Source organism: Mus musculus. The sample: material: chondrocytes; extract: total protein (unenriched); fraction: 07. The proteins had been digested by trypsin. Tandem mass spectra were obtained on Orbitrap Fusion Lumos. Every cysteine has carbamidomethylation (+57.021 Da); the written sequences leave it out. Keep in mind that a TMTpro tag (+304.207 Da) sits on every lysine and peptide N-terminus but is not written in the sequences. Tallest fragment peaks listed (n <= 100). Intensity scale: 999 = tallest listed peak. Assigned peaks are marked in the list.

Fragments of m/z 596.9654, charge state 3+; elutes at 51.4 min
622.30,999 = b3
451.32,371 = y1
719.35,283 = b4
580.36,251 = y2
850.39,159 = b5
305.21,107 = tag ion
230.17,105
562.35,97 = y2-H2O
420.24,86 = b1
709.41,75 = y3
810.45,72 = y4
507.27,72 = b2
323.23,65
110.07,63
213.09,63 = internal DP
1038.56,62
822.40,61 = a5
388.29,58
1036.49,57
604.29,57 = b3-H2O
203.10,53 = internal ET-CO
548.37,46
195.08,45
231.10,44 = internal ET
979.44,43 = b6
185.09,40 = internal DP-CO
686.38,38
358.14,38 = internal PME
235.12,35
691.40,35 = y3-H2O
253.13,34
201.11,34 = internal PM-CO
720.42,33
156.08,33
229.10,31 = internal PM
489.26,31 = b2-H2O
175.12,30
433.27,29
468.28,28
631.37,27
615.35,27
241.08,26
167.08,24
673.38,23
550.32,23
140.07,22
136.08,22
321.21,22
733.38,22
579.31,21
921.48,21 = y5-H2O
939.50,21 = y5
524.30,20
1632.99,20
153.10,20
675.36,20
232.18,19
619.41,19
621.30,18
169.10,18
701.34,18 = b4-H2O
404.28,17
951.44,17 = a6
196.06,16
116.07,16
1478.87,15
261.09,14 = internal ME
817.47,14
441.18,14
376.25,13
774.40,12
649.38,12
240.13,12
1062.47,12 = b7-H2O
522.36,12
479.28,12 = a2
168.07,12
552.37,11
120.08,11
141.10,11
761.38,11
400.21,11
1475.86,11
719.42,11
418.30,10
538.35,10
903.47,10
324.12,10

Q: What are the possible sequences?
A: DSDPMETEEK
Confidence in the match: 99%
Next best: nothing close

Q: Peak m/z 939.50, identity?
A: The identity of the m/z 939.50 peak is y5: the last 5 residues (ETEEK), charge 1+.